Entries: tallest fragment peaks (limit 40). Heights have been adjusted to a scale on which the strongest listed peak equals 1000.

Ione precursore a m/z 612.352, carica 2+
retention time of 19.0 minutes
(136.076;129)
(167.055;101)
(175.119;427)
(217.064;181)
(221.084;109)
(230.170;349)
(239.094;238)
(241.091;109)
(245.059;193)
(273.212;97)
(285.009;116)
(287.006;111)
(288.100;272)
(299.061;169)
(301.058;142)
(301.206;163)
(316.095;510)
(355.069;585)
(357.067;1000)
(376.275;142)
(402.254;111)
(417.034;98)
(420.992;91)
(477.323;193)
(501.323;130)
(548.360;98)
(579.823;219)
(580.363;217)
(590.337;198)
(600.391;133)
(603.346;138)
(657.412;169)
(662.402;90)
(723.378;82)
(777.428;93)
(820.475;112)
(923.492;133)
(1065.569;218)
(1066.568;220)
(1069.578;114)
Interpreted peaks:
175.12,y1
723.38,y6
923.49,y8
301.21,b1
402.25,b2
501.32,b3
600.39,b4
657.41,b5
820.48,b6
273.21,a1
603.35,parent-H2O^2
136.08,immonium Y
230.17,intact tag
Leading candidate: (+229.16)-ATVVGYTQR
Assignment confidence: confident, 99%
Mods: a TMT 6/10/11-plex tag on the N-terminus
Explained intensity: 27%
Bond coverage: 7 of 8
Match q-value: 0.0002
Measured neutral mass: 1222.689 Da
Stretches of unproven order: T7-Q8

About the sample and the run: Biological source: Oceanidesulfovibrio marinus. Conditions of this sample: run type: fraction series; strain: CS1; material: cells. Enzyme used for proteolysis: trypsin. The mass spectrometer used was Q Exactive Plus, with HCD as the fragmentation method.